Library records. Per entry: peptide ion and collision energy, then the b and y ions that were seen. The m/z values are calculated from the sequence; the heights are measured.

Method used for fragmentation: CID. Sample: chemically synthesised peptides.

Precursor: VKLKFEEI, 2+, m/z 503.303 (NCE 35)
228.1707	20	b2+
261.1445	3	y2+
341.2547	7	b3+
373.2340	2	b6++
390.1871	6	y3+
437.7553	48	b7++
453.7684	32	y7++
469.3497	9	b4+
537.2555	7	y4+
616.4181	4	b5+
665.3505	16	y5+
745.4607	12	b6+
778.4345	100	y6+
874.5033	22	b7+
906.5295	3	y7+

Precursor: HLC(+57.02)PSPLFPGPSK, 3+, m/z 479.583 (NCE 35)
166.1024	1	y3++
234.1448	2	y2+
243.1396	33	y5++
251.1503	3	b2+
254.6205	2	b4++
298.1365	91	b5++
316.6738	29	y6++
331.1976	6	y3+
346.6629	32	b6++
373.2158	2	y7++
388.2191	10	y4+
403.2049	67	b7++
411.1809	20	b3+
421.7422	97	y8++
465.2582	9	y9++
485.2718	68	y5+
508.2337	2	b4+
525.2655	8	b9++
553.7762	5	b10++
593.7999	2	y11++
595.2657	100	b5+
602.3026	2	b11++
632.3402	54	y6+
645.8186	4	b12++
650.3419	1	y12++
692.3185	2	b6+
745.4243	12	y7+
805.4025	61	b7+
842.4771	78	y8+
952.4709	13	b8+

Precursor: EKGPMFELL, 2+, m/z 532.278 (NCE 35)
245.1860	43	y2+
258.1448	4	b2+
272.1334	8	b5++
315.1663	2	b3+
345.6676	2	b6++
374.2286	94	y3+
410.1889	4	b7++
466.7310	37	b8++
467.7570	14	y8++
521.2970	100	y4+
543.2595	14	b5+
652.3375	8	y5+
690.3279	35	b6+
749.3902	8	y6+
806.4117	41	y7+
819.3705	27	b7+
932.4546	39	b8+

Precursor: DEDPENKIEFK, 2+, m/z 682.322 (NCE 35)
245.0768	6	b2+
294.1812	58	y2+
360.1038	6	b3+
389.7265	4	y6++
414.6721	2	b7++
423.2238	13	y3+
454.2478	27	y7++
457.1565	6	b4+
471.2142	37	b8++
502.7742	10	y8++
535.7355	6	b9++
536.3079	17	y4+
560.2877	2	y9++
609.2697	10	b10++
624.8090	4	y10++
664.4028	50	y5+
828.3370	12	b7+
907.4883	2	y7+
941.4211	23	b8+
1070.4636	100	b9+
1217.5321	29	b10+

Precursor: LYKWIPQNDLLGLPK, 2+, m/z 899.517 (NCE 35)
405.2496	3	b3+
414.2711	2	y4+
527.3552	2	y5+
547.8138	1	y10++
591.3289	15	b4+
640.4392	4	y6+
704.4130	48	b5+
755.4662	1	y7+
761.4431	13	y13++
777.9376	1	b13++
801.4658	2	b6+
826.4639	2	b14++
842.9747	2	y14++
869.5091	7	y8+
997.5677	1	y9+
1094.6205	100	y10+
1158.5942	2	b9+
1207.7045	17	y11+
1271.6783	1	b10+
1384.7623	3	b11+
1393.7838	16	y12+
1554.8679	9	b13+

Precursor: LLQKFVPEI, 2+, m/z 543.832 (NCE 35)
227.1754	21	b2+
242.1681	2	b4++
355.2340	6	b3+
358.1973	90	y3+
413.7629	9	b7++
430.7475	13	y7++
457.2657	7	y4+
478.2842	21	b8++
483.3289	2	b4+
487.2895	7	y8++
604.3341	1	y5+
630.3973	6	b5+
729.4658	100	b6+
732.4291	9	y6+
826.5186	4	b7+
860.4876	30	y7+
955.5612	9	b8+
973.5717	1	y8+

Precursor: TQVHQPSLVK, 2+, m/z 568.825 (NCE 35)
230.1135	41	b2+
246.1812	7	y2+
329.1819	14	b3+
359.2653	3	y3+
404.7374	21	y7++
446.2973	7	y4+
454.2716	51	y8++
466.2408	24	b4+
495.7720	4	b9++
518.3009	4	y9++
543.3501	88	y5+
594.2994	49	b5+
671.4086	30	y6+
778.3842	4	b7+
808.4676	100	y7+
891.4683	27	b8+
907.5359	68	y8+
990.5367	42	b9+

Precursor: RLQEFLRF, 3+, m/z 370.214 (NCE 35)
166.0863	22	y1+
199.6292	14	b3++
218.1394	5	y3++
264.1505	25	b4++
270.1924	35	b2+
291.6736	27	y4++
322.1874	24	y2+
337.6847	32	b5++
356.1949	9	y5++
394.2267	8	b6++
398.2510	24	b3+
420.2242	3	y6++
435.2714	100	y3+
472.2773	19	b7++
527.2936	65	b4+
582.3398	29	y4+
674.3621	5	b5+
711.3824	8	y5+

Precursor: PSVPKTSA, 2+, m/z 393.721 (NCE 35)
177.0870	5	y2+
185.0921	17	b2+
278.1347	3	y3+
284.1605	20	b3+
301.6790	3	y6++
305.6816	3	b6++
349.1976	28	b7++
381.2133	4	b4+
406.2296	2	y4+
503.2824	100	y5+
509.3082	5	b5+
602.3508	32	y6+
610.3559	5	b6+
689.3828	22	y7+
697.3879	2	b7+

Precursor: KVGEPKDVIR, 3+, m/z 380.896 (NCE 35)
175.1190	1	y1+
288.2030	2	y2+
364.2267	100	y6++
387.2714	4	y3+
414.2347	13	b4+
457.2587	12	y8++
483.7846	1	b9++
502.2984	14	y4+
506.7929	30	y9++
511.2875	2	b5+
727.4461	1	y6+

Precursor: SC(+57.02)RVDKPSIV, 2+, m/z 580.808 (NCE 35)
231.1703	5	y2+
248.0699	2	b2+
318.2024	1	y3+
373.6843	5	b6++
404.1711	11	b3+
415.2551	32	y4+
422.2107	6	b7++
457.2769	14	y8++
465.7267	11	b8++
503.2395	19	b4+
522.2687	100	b9++
537.2922	4	y9++
543.3501	20	y5+
618.2664	75	b5+
658.3770	2	y6+
746.3614	73	b6+
757.4454	4	y7+
843.4141	4	b7+
913.5466	4	y8+
930.4462	2	b8+

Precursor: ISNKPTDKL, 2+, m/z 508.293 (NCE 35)
201.1234	9	b2+
260.1969	13	y2+
315.1663	3	b3+
375.2238	3	y3+
408.2347	21	y7++
443.2613	54	b4+
451.7507	100	y8++
476.2715	5	y4+
573.3243	44	y5+
641.3617	4	b6+
701.4192	9	y6+
756.3887	25	b7+
815.4622	18	y7+
884.4836	5	b8+
902.4942	13	y8+

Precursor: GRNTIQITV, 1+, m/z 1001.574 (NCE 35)
328.1728	15	b3+
429.2205	31	b4+
460.2766	8	y4+
542.3045	15	b5+
670.3631	77	b6+
783.4471	85	b7+
884.4948	100	b8+
944.5524	15	y8+

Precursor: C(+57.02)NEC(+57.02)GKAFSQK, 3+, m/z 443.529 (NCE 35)
147.1128	12	y1+
255.1396	10	y4++
275.0808	30	b2+
290.6581	10	y5++
354.7056	12	y6++
362.2034	48	y3+
375.1389	10	b6++
383.2163	39	y7++
404.1234	28	b3+
410.6575	22	b7++
463.2317	100	y8++
484.1917	6	b8++
509.2718	58	y4+
527.7529	96	y9++
564.1541	16	b4+
580.3090	67	y5+
584.7744	74	y10++
591.7369	25	b10++
621.1755	10	b5+
749.2705	7	b6+
765.4254	1	y7+
820.3076	3	b7+
967.3760	1	b8+
1054.4987	1	y9+